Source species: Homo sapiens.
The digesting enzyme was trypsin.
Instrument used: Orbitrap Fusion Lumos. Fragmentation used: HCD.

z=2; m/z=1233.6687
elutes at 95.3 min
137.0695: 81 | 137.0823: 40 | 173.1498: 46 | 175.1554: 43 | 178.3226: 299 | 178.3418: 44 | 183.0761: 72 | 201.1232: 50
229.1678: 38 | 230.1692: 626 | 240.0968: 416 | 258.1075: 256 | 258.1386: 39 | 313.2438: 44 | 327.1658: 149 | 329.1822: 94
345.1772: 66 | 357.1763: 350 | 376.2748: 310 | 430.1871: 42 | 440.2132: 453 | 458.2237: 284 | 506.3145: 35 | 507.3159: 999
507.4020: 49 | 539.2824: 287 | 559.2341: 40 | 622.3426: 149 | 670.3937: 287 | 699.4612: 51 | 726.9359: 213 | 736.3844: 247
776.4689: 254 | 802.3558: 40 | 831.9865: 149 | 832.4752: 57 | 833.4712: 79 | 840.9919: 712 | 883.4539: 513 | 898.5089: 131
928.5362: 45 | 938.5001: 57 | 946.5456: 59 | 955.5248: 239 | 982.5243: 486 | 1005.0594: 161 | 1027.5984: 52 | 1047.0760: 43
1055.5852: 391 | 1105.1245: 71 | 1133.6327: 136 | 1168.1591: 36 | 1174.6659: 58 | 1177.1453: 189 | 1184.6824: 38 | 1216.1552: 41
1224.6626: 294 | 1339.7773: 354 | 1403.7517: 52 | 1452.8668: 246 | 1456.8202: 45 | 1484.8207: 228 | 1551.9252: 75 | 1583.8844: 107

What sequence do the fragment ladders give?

A neutral mass of 2465.323 Da follows from the precursor at m/z 1233.6687 with charge 2+.

y series | from C-terminus | start H2O + H+ (19.018):
y1 376.2748: +357.2570 = K(+229.16)
y2 507.3159: +131.0411 = M
y3 622.3426: +115.0267 = D
y4 736.3844: +114.0418 = N
y5 883.4539: +147.0695 = F
y6 982.5243: +99.0704 = V
y7 1339.7773: +357.2530 = K(+229.16)
y8 1452.8668: +113.0895 = L/I
y9 1551.9252: +99.0584 = V
From: last y ion; to: whole peptide (MH+); difference: 914.40 = a stretch of undetermined residues

From the N-terminus, the b series, with one proton (1.007) as its origin:
b 258.1075: +257.1002 = possibly A + W, or C(+57.02) + P, or E + Q
b 357.1763: +99.0688 = V
b 458.2237: +101.0474 = T
b 1484.8207: +1026.5970 = a stretch of undetermined residues
b 1583.8844: +99.0637 = V

The complement of y 1551.9252 lies 457.19 from b 458.2237: a stretch of undetermined residues

These singly charged ions give only part of the sequence: {257.1002}VT{457.19}VLK(+229.16)VFNDMK(+229.16). I and L are not distinguished.

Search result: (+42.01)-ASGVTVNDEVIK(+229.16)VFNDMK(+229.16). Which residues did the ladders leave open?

Gap 257.1002 -> (+42.01)-ASG (257.101)
Gap 457.19 -> VNDE (457.181)
Peptide mass: 2465.324 Da (calculated).

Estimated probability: 0.99
Annotation: b2-H2O+ at 183.0761, internal VT at 201.1232, tag ion at 230.1692, b3-H2O+ at 240.0968, b3+ at 258.1075, a4+ at 329.1822, internal SGVT at 345.1772, b4+ at 357.1763, y1+ at 376.2748, b5-H2O+ at 440.2132, b5+ at 458.2237, y2+ at 507.3159, b6-H2O+ at 539.2824, y3+ at 622.3426, internal EVIK(+229.16) at 699.4612, y4+ at 736.3844, y9++ at 776.4689, y10-H2O++ at 831.9865, y10-NH3++ at 832.4752, y10++ at 840.9919, y5+ at 883.4539, y11++ at 898.5089, y12++ at 955.5248, y6+ at 982.5243, y13++ at 1005.0594, y14-NH3++ at 1047.0760, y14++ at 1055.5852, y15++ at 1105.1245, y16++ at 1133.6327, y17++ at 1177.1453, precursor-H2O++ at 1224.6626, y7+ at 1339.7773, y8+ at 1452.8668, a12+ at 1456.8202, b12+ at 1484.8207, y9+ at 1551.9252, b13+ at 1583.8844